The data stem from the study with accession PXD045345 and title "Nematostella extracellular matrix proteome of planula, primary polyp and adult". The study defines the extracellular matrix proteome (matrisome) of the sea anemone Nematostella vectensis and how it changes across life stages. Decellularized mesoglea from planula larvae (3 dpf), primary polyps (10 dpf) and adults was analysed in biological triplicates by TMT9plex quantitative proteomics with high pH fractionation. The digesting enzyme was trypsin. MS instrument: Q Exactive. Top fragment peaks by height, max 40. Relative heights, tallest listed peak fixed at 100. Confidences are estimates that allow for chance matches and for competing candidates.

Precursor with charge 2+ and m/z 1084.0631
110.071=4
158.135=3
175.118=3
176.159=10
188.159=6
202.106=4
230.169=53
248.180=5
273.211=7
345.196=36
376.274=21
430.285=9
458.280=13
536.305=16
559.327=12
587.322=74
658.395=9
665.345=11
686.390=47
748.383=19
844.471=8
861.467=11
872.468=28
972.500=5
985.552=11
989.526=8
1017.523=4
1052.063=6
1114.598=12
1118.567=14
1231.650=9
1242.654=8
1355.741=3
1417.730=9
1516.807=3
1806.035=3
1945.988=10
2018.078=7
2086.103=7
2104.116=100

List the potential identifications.
  (+229.16)-DLEVWIEQLM(+15.99)EC(+57.02)K(+229.16) - 99%

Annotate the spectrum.
- cleaved tag, 230.169
- b1, 345.196
- y1, 376.274
- a2, 430.285
- b2, 458.280
- y2, 536.305
- a3, 559.327
- b3, 587.322
- a4, 658.395
- y3, 665.345
- b4, 686.390
- y4-CH4SO, 748.383
- a5, 844.471
- y5-CH4SO, 861.467
- b5, 872.468
- b6, 985.552
- y6-CH4SO, 989.526
- prec-CH4SO 2+, 1052.063
- b7, 1114.598
- y7-CH4SO, 1118.567
- y8-CH4SO, 1231.650
- b8, 1242.654
- b9, 1355.741
- y9-CH4SO, 1417.730
- y10-CH4SO, 1516.807

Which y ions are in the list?
y1, y2 and y3.

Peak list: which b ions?
b1, b2, b3, b4, b5, b6, b7, b8 and b9.

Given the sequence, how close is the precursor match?
The calculated value is m/z 1084.0626, and the resulting error is +0.5 ppm.

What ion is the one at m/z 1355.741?
You are looking at b9 at m/z 1355.741, which corresponds to the first 9 residues (DLEVWIEQL), charge 1+.